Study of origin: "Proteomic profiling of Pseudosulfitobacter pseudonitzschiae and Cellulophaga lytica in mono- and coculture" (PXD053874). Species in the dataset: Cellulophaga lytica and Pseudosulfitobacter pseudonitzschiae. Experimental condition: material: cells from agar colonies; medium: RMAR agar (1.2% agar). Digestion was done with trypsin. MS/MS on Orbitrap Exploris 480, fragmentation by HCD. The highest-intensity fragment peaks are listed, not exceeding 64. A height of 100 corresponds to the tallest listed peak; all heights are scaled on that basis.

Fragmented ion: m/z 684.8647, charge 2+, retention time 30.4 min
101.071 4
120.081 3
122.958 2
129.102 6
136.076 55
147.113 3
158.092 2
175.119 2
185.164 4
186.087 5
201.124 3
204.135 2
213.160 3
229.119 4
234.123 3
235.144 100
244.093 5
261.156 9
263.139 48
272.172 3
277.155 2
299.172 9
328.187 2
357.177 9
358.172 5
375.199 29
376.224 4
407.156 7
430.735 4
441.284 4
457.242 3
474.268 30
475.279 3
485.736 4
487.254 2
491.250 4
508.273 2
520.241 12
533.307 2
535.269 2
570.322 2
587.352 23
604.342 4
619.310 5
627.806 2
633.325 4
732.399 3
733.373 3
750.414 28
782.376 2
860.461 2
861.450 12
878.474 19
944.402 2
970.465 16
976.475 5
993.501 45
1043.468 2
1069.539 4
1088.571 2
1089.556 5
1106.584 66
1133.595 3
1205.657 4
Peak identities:
m/z 147.11: y1
m/z 204.14: y2
m/z 261.16: y3
m/z 375.20: y4
m/z 474.27: y5
m/z 587.35: y6
m/z 750.41: y7
m/z 878.47: y8
m/z 993.50: y9
m/z 1106.58: y10
m/z 1205.66: y11
m/z 263.14: b2
m/z 376.22: b3
m/z 491.25: b4
m/z 619.31: b5
m/z 782.38: b6
m/z 129.10: y1-H2O
m/z 358.17: y4-NH3
m/z 457.24: y5-NH3
m/z 570.32: y6-NH3
m/z 861.45: y8-NH3
m/z 976.48: y9-NH3
m/z 1088.57: y10-H2O
m/z 1089.56: y10-NH3
m/z 235.14: a2
m/z 185.16: VL-CO internal
m/z 201.12: LD-CO internal
m/z 213.16: VL internal
m/z 229.12: LD internal
m/z 244.09: DQ internal
m/z 277.16: YI internal
m/z 328.19: VLD internal
m/z 357.18: LDQ internal
m/z 407.16: DQY internal
m/z 520.24: LDQY internal
m/z 101.07: Q immonium
m/z 136.08: Y immonium
Peptide candidates: {"YVLDQYIVNGGK": "confident, 99%"}
Mass error: +4.6 ppm
Share of listed intensity explained: 86%
Cleavages seen: 11 of 11
Observed mass: 1367.715 Da